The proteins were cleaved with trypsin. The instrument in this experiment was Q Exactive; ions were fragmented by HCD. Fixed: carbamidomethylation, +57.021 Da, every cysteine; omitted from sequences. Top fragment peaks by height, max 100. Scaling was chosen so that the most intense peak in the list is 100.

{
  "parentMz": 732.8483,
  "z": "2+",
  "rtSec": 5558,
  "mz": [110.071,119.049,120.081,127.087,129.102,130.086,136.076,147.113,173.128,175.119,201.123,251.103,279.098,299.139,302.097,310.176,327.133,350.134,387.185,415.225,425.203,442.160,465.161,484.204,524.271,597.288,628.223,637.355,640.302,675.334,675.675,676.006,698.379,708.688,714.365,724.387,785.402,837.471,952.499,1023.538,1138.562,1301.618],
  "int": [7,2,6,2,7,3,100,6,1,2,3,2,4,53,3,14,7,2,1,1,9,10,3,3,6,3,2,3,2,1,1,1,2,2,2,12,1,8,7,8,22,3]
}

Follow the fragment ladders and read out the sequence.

The precursor is at m/z 732.8483, its charge is 2+, and its neutral mass is 1463.682 Da.

Series: y; read from: C-terminus; start: water plus a proton (19.018):
y1 147.113: +128.095 = K
y2 310.176: +163.063 = Y
y3 425.203: +115.027 = D
y4 524.271: +99.068 = V
y5 637.355: +113.084 = L/I
y6 724.387: +87.032 = S
y7 837.471: +113.084 = L/I
y8 952.499: +115.028 = D
y9 1023.538: +71.039 = A
y10 1138.562: +115.024 = D
y11 1301.618: +163.056 = Y
What is left from the last y ion to MH+: 163.07 = Y

Series: b; read from: N-terminus; start: a proton (1.007):
b2 327.133: +326.126 = tentatively Y + Y
b3 442.160: +115.027 = D
b 628.223: +186.063 = possibly W, or A + D, or E + G (order not shown)

The matching sequence is YYDADISLVDYK, which has a calculated mass of 1463.682 Da. The ladders do not distinguish L from I.

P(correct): 0.99
Explained peaks: 147.113 (y1); 310.176 (y2); 425.203 (y3); 524.271 (y4); 637.355 (y5); 724.387 (y6); 837.471 (y7); 952.499 (y8); 1023.538 (y9); 1138.562 (y10); 1301.618 (y11); 327.133 (b2); 442.160 (b3); 628.223 (b5); 129.102 (y1-H2O); 130.086 (y1-NH3); 299.139 (a2); 173.128 (internal-IS-CO); 201.123 (internal-IS); 251.103 (internal-YD-CO); 279.098 (internal-YD); 302.097 (internal-DAD); 350.134 (internal-YDA); 387.185 (internal-ADIS); 465.161 (internal-YDAD); 136.076 (Imm-Y)